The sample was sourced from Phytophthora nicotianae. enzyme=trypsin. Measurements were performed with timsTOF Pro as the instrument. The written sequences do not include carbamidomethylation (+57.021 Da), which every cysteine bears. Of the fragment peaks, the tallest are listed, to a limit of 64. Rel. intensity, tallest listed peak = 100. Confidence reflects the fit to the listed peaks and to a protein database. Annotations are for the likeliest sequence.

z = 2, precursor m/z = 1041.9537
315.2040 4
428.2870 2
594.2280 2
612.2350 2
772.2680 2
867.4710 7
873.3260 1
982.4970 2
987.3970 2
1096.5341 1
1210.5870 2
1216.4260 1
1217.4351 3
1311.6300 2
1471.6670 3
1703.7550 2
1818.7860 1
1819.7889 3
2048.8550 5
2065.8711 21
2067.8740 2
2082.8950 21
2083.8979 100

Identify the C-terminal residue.
Lysine, symbol K.

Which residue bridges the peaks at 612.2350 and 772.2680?
The two peaks differ by 160.0330; this matches cysteine (C) with carbamidomethylation, residue mass 160.0306.

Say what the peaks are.
315.2040	y3
428.2870	y4
594.2280	b5-18
612.2350	b5
772.2680	b6
867.4710	y8
982.4970	y9
1096.5341	y10
1210.5870	y11
1216.4260	b10
1311.6300	y12
1471.6670	y13
1703.7550	y15
1818.7860	y16
1819.7889	y16 isotope
2082.8950	prec

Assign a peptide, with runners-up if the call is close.
TYDTMCTNNDPNNNLPAK
Estimated confidence: near certain

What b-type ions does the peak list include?
b5, b6 and b10.

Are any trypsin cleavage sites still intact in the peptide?
No, none.

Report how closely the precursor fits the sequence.
The error is +7.0 ppm relative to the theoretical m/z of 1041.9464.

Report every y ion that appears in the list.
y3, y4, y8, y9, y10, y11, y12, y13, y15 and y16.